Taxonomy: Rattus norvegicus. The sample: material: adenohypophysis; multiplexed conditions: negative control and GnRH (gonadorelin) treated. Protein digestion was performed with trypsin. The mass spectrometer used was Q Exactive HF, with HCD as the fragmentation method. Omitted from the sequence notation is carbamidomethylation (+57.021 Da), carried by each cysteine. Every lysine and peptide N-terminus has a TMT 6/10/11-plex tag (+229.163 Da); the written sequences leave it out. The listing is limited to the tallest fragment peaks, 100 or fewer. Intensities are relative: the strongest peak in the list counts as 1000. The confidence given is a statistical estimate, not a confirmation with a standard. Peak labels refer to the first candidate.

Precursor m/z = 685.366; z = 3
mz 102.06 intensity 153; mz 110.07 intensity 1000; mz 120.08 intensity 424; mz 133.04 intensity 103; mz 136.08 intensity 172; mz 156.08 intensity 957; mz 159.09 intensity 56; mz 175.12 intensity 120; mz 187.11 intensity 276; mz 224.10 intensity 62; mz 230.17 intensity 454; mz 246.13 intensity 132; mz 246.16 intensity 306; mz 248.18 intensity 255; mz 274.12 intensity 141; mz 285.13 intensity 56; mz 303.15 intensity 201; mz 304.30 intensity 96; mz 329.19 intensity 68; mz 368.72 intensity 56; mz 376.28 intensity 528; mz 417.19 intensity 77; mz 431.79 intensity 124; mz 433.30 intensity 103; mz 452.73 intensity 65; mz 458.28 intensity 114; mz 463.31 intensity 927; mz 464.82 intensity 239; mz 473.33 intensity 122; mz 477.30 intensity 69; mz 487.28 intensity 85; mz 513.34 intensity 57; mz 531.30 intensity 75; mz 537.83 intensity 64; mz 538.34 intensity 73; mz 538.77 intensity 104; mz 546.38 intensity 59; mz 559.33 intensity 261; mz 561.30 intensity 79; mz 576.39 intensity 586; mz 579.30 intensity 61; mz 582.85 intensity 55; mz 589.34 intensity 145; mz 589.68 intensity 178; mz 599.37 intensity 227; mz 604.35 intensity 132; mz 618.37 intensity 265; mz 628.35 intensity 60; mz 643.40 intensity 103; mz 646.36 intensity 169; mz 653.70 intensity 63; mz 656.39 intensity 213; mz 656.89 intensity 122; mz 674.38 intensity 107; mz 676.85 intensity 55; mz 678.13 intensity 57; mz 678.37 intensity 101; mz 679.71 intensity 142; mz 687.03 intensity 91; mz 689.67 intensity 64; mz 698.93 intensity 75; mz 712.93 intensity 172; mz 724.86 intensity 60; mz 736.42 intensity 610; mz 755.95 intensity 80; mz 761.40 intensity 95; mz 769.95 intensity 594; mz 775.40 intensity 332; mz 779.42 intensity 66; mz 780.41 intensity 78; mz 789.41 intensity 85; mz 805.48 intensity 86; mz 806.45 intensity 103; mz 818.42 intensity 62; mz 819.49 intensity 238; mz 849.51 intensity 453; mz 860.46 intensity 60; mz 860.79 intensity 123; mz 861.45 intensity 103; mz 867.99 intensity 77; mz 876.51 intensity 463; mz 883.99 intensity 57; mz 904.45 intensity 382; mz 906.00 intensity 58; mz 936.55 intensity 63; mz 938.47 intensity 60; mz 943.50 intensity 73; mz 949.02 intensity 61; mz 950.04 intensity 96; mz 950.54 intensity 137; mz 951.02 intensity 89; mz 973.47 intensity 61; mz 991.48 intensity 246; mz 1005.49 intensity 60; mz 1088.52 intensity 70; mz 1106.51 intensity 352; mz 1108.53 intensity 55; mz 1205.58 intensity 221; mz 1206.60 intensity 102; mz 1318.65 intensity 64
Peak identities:
376.28: y1
463.31: y2
576.39: y3
736.42: y4
368.72: y4^2
849.51: y5
559.33: b3
646.36: b4
775.40: b5
904.45: b6
991.48: b7
1106.51: b8
1205.58: b9
1318.65: b10
628.35: b4-H2O
973.47: b7-H2O
618.37: a4
102.06: imm E
133.04: imm C(cam)
230.17: whole tag
Peptide candidates:
#1 ETVSEESN(+0.98)VLCLSK (0.98)
Modified residues: deamidation on N8
Formula: C81[13C]8H150N18[15N]2O32S
Explained intensity: 36%
Cleavages seen: 11 of 13
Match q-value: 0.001
Observed mass: 2053.076 Da
Order taken from the database: E1-V3